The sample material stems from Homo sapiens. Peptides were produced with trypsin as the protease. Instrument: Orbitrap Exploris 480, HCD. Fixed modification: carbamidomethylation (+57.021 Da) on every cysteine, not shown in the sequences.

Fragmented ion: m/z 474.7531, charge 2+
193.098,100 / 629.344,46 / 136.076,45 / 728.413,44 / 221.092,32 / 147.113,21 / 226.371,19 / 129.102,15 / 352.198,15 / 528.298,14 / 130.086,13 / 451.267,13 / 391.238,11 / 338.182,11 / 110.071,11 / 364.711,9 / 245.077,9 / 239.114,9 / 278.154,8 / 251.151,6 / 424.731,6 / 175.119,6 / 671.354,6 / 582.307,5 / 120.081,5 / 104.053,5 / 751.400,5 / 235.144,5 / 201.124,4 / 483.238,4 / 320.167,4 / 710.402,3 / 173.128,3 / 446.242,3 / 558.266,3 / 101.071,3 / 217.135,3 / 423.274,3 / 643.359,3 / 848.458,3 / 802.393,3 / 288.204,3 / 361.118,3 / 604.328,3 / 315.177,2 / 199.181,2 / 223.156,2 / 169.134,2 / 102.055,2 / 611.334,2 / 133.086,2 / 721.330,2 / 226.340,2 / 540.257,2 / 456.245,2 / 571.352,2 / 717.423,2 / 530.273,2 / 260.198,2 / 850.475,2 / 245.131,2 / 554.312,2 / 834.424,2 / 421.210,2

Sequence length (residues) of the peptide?
8 residues in total.

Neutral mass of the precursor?
947.492 Da. Working: subtract the proton mass 1.00728 from the m/z, then multiply by 2.

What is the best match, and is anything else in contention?
GYVTHLMK (prob. 0.99)

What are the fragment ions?
y1+: 147.113
y2+: 278.154
y3+: 391.238
y4+: 528.298
y5+: 629.344
y5++: 315.177
y6+: 728.413
y6++: 364.711
y7++: 446.242
b2+: 221.092
b4+: 421.210
b5+: 558.266
b6+: 671.354
b7+: 802.393
y1-H2O+: 129.102
y1-NH3+: 130.086
y5-H2O+: 611.334
y6-H2O+: 710.402
b5-H2O+: 540.257
a2+: 193.098
a5+: 530.273
a6+: 643.359
VT-CO internal: 173.128
VT internal: 201.124
HL-CO internal: 223.156
TH internal: 239.114
LM internal: 245.131
HL internal: 251.151
VTH internal: 338.182
THL internal: 352.198
VTHL internal: 451.267
THLM internal: 483.238
imm. M: 104.053
imm. H: 110.071
imm. Y: 136.076

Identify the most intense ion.
The annotation at m/z 193.098 is a2+, which stands for the first 2 residues (GY), charge 1+, minus CO.

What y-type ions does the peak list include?
y1, y2, y3, y4, y5, y6 and y7.

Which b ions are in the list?
b2, b4, b5, b6 and b7.

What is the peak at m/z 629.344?
It is y5+ at m/z 629.344: the last 5 residues (THLMK), charge 1+.